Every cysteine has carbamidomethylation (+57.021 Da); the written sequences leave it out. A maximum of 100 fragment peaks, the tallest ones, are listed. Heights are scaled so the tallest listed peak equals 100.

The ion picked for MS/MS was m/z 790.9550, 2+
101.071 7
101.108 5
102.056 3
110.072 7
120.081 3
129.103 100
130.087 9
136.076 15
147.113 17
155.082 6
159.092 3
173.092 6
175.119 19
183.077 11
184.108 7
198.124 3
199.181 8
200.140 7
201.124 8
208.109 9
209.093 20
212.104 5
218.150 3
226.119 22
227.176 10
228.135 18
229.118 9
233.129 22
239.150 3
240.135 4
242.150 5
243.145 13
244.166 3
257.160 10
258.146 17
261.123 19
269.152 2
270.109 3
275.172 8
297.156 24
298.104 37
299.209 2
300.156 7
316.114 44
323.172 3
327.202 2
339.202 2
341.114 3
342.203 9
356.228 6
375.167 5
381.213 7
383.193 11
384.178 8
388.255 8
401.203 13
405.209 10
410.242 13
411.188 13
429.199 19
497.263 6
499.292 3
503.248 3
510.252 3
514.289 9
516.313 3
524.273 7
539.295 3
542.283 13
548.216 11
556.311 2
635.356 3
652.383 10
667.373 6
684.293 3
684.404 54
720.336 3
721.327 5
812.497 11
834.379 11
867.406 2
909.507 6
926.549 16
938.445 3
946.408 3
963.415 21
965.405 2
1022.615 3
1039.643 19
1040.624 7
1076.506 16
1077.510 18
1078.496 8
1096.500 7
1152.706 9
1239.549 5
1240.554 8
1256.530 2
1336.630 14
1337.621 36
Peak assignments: y1 +K (147.11) | y2 +Q (275.17) | y3 +I (388.26) | y4 +Q (516.31) | y6 +PA (684.40) | y7 +K (812.50) | y8 +N (926.55) | y10 +LL (1152.71) | b3 +EAD (316.11) | b4 +L (429.20) | b5 +L (542.28) | y1-H2O (129.10) | y1-NH3 (130.09) | y2-H2O (257.16) | y2-NH3 (258.15) | y4-NH3 (499.29) | y6-NH3 (667.37) | y8-NH3 (909.51) | b2-H2O (183.08) | b3-H2O (298.10) | b4-H2O (411.19) | b5-H2O (524.27) | a1 (102.06) | a2 (173.09) | a4 (401.20) | a5 (514.29) | int. PAQ (297.16) | int. ADL (300.16) | int. DLL (342.20) | int. LNK (356.23) | int. PAQI (410.24) | Q immonium (101.07) | K immonium (101.11)
Putative peptide: EADLLLNKPAQIQK (99%)
Mass error: +1.3 ppm
Cleavages seen: 10 of 13
Species: Neurospora crassa
Observed mass: 1579.895 Da

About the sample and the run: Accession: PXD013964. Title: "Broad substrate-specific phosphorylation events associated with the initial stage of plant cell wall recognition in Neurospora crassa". Material from Neurospora crassa was analysed. Conditions of this sample: strain: FGSC 2489; genotype: wild type; medium: Vogel's salts, pre-grown on 2% sucrose; treatment: D-xylose; dose: 2 mM; time: 2 minute. Proteins were digested with trypsin. The peptides were measured on Q Exactive.